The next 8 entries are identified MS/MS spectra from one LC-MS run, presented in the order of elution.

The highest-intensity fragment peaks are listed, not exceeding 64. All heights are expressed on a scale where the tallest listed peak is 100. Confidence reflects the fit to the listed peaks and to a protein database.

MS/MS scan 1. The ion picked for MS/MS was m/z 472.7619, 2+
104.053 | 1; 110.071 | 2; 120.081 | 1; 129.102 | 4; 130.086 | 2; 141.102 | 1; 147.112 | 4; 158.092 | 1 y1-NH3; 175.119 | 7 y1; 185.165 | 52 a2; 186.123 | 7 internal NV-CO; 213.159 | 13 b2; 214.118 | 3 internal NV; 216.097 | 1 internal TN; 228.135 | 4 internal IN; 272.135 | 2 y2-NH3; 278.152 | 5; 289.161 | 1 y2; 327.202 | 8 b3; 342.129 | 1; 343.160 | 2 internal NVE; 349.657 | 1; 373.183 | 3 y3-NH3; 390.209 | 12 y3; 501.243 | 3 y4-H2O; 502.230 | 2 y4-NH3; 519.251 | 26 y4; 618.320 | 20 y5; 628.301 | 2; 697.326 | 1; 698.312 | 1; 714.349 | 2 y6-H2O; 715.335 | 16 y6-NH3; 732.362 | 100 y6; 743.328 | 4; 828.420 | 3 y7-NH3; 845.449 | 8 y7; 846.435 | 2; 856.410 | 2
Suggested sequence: VINVETNR
Est. probability: 0.99

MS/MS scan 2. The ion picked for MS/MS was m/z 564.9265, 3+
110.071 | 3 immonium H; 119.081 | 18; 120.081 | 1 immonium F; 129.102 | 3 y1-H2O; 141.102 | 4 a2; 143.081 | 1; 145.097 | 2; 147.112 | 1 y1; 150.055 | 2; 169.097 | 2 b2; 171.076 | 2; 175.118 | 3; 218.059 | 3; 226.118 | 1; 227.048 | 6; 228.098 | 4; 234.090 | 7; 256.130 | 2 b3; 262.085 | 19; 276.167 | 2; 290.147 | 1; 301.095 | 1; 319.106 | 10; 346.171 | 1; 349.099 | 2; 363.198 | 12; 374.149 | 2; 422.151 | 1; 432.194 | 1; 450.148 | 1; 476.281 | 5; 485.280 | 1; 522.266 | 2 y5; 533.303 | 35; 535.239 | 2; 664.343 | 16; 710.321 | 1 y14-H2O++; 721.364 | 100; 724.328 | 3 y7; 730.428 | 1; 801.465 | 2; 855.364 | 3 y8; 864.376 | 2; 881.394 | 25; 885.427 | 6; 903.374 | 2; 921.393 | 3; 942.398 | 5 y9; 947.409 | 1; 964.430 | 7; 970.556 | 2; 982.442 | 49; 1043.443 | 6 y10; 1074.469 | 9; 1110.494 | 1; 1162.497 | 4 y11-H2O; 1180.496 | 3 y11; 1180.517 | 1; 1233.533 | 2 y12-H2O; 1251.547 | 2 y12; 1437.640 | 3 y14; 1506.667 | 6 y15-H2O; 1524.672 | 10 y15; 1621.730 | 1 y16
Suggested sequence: APSSVAHTSMSDNGGFK
Est. probability: 0.90

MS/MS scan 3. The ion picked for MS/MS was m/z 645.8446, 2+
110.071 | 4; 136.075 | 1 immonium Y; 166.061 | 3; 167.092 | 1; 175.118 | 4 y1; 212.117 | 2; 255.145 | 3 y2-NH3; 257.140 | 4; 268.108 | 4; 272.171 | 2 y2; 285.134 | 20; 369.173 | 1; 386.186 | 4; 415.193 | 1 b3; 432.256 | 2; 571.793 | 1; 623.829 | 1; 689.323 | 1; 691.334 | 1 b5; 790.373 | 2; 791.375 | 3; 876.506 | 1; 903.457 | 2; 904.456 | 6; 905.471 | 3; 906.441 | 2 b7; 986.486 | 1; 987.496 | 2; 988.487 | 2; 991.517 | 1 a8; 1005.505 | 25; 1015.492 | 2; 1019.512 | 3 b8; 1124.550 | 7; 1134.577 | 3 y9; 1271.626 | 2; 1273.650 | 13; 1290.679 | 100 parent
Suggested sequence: REEYINTLPR
Est. probability: 0.90

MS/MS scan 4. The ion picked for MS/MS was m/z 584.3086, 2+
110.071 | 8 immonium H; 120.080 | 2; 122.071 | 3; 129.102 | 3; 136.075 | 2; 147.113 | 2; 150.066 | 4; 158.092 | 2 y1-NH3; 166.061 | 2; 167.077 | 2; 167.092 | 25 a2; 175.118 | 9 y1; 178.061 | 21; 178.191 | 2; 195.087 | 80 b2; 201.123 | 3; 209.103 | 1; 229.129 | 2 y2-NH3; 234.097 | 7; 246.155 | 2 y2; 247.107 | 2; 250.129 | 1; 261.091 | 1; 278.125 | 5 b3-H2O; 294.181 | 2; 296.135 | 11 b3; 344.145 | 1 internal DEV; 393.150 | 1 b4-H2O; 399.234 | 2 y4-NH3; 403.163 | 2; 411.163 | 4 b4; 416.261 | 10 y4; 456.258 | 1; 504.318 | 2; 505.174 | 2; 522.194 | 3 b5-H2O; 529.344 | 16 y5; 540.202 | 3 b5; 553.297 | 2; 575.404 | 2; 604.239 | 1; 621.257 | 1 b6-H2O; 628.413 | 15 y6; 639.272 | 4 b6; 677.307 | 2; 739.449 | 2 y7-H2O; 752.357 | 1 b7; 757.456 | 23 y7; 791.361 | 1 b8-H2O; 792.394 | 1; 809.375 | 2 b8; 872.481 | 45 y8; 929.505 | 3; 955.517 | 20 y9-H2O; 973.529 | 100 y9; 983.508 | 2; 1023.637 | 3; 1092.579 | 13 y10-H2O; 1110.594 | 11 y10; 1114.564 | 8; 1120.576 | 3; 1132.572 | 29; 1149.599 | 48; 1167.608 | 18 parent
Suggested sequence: GHTDEVLGLAR
Est. probability: 0.99

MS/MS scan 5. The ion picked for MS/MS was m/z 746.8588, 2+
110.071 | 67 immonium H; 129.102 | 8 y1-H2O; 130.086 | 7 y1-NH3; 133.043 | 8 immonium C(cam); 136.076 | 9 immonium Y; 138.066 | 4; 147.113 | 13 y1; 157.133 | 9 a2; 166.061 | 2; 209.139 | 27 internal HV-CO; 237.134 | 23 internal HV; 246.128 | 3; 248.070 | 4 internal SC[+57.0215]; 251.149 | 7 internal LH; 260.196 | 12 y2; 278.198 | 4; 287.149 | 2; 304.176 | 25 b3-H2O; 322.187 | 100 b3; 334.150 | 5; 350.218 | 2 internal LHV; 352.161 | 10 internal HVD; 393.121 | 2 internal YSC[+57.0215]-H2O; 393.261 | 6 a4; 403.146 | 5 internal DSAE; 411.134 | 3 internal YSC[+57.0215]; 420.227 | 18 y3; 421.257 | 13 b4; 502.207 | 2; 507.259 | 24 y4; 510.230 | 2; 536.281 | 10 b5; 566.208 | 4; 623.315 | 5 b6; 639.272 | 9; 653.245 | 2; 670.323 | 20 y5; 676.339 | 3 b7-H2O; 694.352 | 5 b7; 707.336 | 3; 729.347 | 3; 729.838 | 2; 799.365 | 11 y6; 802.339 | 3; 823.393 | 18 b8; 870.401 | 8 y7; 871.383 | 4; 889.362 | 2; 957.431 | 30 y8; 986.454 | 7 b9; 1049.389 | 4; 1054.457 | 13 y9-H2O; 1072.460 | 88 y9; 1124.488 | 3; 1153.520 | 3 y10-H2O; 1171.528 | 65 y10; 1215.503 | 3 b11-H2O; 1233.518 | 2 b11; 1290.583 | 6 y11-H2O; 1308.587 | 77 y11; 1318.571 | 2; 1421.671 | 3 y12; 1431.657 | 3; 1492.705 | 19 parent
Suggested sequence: ALHVDSAEYSC[+57.0215]LK
Est. probability: 0.99

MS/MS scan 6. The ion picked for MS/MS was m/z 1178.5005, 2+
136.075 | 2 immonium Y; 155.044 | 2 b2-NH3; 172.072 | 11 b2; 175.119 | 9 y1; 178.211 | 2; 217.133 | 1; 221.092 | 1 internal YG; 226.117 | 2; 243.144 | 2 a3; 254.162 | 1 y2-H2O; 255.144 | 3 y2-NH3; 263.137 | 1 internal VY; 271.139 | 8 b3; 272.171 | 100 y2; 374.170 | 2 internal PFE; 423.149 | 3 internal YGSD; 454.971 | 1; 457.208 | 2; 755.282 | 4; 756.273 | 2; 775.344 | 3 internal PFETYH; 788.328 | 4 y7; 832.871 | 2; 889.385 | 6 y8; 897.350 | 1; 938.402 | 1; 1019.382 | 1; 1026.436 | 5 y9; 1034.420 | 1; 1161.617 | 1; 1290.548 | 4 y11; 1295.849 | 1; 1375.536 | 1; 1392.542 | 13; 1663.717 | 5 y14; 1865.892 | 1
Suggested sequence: GNVYGSDPFETYHTGC[+57.0215]SPDPR
Est. probability: 0.90

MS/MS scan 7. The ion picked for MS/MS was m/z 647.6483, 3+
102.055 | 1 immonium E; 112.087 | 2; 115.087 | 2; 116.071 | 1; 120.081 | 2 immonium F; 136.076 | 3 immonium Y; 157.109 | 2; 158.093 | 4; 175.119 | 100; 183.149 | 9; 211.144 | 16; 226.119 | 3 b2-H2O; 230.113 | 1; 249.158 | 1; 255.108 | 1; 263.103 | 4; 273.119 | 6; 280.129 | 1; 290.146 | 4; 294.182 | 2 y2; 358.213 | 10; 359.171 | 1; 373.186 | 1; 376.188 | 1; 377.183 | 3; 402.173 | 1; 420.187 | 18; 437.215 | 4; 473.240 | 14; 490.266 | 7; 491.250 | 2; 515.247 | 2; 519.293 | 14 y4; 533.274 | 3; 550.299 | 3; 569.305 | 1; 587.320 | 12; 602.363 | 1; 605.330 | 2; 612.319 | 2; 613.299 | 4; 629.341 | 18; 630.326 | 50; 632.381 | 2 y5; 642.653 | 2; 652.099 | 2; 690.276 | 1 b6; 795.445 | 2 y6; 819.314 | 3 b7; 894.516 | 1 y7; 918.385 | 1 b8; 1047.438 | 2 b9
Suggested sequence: DKMAEDEVEVYIPQFK
Est. probability: 0.90

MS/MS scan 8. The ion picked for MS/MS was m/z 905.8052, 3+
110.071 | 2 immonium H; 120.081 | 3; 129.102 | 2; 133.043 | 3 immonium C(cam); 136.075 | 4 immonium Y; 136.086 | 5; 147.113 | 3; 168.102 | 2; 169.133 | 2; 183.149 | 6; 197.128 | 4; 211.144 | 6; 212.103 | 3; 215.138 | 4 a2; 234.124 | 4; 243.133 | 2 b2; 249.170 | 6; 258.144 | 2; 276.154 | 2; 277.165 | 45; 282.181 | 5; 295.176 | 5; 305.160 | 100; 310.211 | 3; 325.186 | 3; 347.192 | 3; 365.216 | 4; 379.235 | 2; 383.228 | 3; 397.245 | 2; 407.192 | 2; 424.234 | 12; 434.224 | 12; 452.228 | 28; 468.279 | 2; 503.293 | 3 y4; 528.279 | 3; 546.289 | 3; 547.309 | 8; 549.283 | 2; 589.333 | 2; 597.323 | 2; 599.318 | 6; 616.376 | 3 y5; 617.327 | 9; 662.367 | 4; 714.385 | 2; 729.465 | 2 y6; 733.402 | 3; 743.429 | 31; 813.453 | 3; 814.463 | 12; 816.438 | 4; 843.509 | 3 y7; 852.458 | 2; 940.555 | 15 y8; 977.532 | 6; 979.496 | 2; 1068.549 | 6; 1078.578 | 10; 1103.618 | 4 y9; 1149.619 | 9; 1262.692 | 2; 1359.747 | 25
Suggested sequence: IEC[+57.0215]PLIYHLDVGAMYPNIILTNR
Est. probability: 0.90

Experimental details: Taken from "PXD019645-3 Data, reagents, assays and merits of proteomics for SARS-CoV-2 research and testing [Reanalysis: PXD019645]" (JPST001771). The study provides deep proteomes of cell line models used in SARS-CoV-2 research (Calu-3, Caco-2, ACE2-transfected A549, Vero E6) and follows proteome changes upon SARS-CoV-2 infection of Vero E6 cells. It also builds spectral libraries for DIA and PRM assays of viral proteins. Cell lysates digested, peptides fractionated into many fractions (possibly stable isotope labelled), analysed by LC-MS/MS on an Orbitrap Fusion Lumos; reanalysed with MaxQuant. Experimental condition: material: cells. enzyme=trypsin. Note that the instrument was Orbitrap Fusion Lumos.